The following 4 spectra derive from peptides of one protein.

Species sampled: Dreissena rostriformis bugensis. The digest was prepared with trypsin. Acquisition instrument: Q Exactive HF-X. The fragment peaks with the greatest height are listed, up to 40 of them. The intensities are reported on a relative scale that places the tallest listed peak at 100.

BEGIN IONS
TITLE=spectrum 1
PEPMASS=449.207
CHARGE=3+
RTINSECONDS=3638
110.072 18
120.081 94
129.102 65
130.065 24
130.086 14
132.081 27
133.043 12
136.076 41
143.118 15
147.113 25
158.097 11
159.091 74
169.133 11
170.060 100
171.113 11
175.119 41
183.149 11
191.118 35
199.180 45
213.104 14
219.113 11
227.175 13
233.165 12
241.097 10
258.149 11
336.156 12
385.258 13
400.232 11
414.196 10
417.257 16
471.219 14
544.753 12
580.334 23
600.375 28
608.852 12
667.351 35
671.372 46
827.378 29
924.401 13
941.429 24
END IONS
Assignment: WAFNC[+57.0215]SYNKR
Confidence: 0.99
Annotation: immonium F 120.081 | immonium C(cam) 133.043 | immonium Y 136.076 | immonium W 159.091 | y1 175.119 | y3-NH3 400.232 | y6^2 414.196 | y3 417.257 | y7^2 471.219 | y8^2 544.753 | y5 667.351 | y6 827.378 | y7-NH3 924.401 | y7 941.429

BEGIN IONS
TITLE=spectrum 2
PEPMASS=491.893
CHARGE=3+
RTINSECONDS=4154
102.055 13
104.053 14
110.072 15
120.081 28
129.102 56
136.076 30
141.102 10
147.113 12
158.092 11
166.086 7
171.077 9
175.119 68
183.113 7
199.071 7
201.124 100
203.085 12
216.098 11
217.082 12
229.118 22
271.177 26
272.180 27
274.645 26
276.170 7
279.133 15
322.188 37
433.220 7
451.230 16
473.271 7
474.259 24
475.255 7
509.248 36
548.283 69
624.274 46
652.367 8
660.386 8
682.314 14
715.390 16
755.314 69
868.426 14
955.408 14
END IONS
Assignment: NEFKYEDPEFR
Confidence: 0.99
Annotation: immonium E 102.055 | immonium F 120.081 | immonium Y 136.076 | y1-NH3 158.092 | y1 175.119 | a2 216.098 | y4^2 274.645 | y2 322.188 | y3-H2O 433.220 | y3 451.230 | y4 548.283 | b5 682.314 | y7 955.408

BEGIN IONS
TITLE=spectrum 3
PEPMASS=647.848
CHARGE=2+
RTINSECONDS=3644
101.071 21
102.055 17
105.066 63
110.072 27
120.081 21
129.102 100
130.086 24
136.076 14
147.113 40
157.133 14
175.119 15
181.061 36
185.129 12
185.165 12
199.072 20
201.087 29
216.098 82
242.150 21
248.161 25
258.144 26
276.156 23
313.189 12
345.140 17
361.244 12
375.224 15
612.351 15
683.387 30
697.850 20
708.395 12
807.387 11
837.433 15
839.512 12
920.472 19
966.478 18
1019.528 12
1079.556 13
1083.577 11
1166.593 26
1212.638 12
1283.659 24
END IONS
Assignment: KSLEEYGLVEK
Confidence: 0.99
Annotation: immonium E 102.055 | y1-H2O 129.102 | y1-NH3 130.086 | immonium Y 136.076 | y1 147.113 | y2-H2O 258.144 | y2 276.156 | y3 375.224 | y6 708.395 | b7 807.387 | y7 837.433 | b8 920.472 | y8 966.478 | y9 1079.556 | y10 1166.593

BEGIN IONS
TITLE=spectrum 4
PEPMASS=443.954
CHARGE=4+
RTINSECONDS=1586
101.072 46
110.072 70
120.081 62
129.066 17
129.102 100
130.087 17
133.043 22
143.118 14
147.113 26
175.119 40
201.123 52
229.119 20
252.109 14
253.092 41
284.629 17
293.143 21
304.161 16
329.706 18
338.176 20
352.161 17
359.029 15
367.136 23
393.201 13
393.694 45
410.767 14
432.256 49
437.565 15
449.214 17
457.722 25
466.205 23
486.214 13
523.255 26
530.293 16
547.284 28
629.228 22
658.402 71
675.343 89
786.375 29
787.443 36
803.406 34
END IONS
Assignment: VDHNFDGGQQGADKER
Confidence: 0.99
Annotation: immonium Q 101.072 | immonium H 110.072 | immonium F 120.081 | int GA 129.066 | y1 175.119 | int HN 252.109 | int DH 253.092 | y2 304.161 | y6^2 338.176 | b3 352.161 | int DHN 367.136 | y7-H2O^2 393.201 | y7-NH3^2 393.694 | y3 432.256 | y8-NH3^2 457.722 | b4 466.205 | y10^2 523.255 | y4 547.284 | y6 675.343 | y7-NH3 786.375 | y7 803.406

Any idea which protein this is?
Phytanoyl-CoA dioxygenase (DPMN_145385, A0A9D4F5X2, Dreissena polymorpha).

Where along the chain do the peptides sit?
NEFKYEDPEFR (11-21), KSLEEYGLVEK (52-62), VDHNFDGGQQGADKER (176-191), WAFNCSYNKR (232-241).

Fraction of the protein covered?
Coverage = 48/297 residues = 16%.